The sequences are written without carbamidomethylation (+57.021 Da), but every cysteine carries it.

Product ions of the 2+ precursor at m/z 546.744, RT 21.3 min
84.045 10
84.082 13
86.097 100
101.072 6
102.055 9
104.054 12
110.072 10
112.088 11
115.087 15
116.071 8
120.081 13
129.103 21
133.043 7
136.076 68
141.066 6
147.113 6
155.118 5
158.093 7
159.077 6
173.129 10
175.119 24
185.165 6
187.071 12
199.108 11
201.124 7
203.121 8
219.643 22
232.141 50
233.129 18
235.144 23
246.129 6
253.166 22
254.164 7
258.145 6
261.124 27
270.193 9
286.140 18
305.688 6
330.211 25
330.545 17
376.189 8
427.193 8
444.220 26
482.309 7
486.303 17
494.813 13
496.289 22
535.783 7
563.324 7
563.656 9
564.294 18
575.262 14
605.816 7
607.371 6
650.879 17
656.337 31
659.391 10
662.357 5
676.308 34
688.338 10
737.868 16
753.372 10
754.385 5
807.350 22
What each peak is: [(175.119, "y1"), (232.141, "y2"), (444.220, "y4"), (575.262, "y5"), (676.308, "y6"), (807.350, "y7"), (187.071, "b2"), (286.140, "b3"), (158.093, "y1-NH3"), (427.193, "y4-NH3"), (159.077, "a2"), (258.145, "a3"), (104.054, "M immonium"), (112.088, "R-NH3 immonium")]
Proposed sequence: ADVMTMPDGR
Confidence: very strong
Also possible: -
Molecular formula: C43H73N13O16S2
Matched intensity: 25%
Bond coverage: 7 of 9
Protein match: Gbp1p protein, putative (BN1205_072100, B9PLQ7)
Protein positions: 244-253

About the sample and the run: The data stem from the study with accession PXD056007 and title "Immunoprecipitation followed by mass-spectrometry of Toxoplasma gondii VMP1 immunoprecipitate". The sample originates from Toxoplasma gondii RH. The proteins had been digested by trypsin. Instrument: Q Exactive HF (fragmentation by HCD).